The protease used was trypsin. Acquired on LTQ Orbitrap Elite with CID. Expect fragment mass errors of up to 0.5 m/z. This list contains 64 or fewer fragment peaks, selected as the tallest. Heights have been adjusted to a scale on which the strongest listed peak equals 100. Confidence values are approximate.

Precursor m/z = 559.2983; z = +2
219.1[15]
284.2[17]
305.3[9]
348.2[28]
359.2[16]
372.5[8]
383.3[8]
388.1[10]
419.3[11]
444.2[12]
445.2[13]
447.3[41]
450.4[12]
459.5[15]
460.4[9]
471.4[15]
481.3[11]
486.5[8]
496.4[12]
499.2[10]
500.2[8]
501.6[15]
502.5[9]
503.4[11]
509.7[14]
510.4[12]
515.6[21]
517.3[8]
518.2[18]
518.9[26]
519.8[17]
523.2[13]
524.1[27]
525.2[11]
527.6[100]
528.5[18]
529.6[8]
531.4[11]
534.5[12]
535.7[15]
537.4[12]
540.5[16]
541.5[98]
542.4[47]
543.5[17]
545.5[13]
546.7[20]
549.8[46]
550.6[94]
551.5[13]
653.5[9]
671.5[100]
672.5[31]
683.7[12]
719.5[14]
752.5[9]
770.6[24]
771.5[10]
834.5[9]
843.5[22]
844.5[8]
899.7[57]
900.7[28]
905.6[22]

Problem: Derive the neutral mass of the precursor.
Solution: Take the m/z, subtract 1.00728, multiply what remains by 2, and you get 1116.582 Da.

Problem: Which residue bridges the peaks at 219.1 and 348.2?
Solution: That is a gap of 129.1, so it matches glutamate (E) (residue mass 129.0).

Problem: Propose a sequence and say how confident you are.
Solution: AM[Oxidation]EVPDAIKK - near certain, 99%

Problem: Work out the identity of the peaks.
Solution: 219.1 (b(2)); 348.2 (b(3)); 419.3 (a(4)); 447.3 (b(4)); 450.4 (y(8)^2); 459.5 (y(4)); 486.5 (b(9)^2); 524.1 (y(9)^2); 550.6 (parent-H2O^2); 653.5 (y(6)-H2O); 671.5 (y(6)); 672.5 (y(6)+i); 770.6 (y(7)); 771.5 (y(7)+i); 843.5 (b(8)); 844.5 (b(8)+i); 899.7 (y(8)); 900.7 (y(8)+i)

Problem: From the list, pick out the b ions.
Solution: b2, b3, b4, b8 and b9.

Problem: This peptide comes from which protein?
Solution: Small ribosomal subunit protein uS5 (rpsE, Q18CH3), residues 56 to 65.

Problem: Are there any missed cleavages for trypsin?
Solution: 1 found, after K9.